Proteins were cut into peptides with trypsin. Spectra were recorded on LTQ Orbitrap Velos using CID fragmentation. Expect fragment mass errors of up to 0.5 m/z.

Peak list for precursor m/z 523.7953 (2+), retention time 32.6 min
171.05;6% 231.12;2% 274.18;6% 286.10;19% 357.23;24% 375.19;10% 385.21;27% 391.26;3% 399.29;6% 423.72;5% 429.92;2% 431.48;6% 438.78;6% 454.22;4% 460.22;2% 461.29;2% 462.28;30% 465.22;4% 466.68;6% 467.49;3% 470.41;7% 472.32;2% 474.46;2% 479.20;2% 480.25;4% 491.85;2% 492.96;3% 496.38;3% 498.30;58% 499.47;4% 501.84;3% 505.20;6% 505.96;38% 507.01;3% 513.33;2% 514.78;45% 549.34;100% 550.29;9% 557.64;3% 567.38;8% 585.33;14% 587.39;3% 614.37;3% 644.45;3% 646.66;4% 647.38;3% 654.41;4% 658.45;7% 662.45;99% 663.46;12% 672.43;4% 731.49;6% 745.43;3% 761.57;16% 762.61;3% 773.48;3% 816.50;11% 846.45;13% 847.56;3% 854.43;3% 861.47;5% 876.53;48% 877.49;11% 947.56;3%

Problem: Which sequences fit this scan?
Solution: VADVLSSTVR - near certain, 99%

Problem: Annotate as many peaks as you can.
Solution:
ion	m/z
y5	549.34
y6	662.45
b5	498.30
y8	876.53
precursor-H2O²⁺	514.78
y4	462.28
b4	385.21
a4 or y3-H2O	357.23
b3	286.10
y7	761.57
b6	585.33
y6 M+1	663.46
y8 M+1	877.49
y3	375.19
y5 M+1	550.29
b6-H2O	567.38
b2	171.05
y8²⁺	438.78
y2	274.18
b7-H2O	654.41
b5-H2O	480.25
b5 M+1	499.47
b7	672.43
b9-H2O	854.43
a8	745.43
y9	947.56
b8	773.48
y7 M+1	762.61

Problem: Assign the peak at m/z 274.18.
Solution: m/z 274.18, ion y2, the last 2 residues (VR), charge 1+.

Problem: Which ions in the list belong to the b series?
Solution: b2, b3, b4, b5, b6, b7 and b8.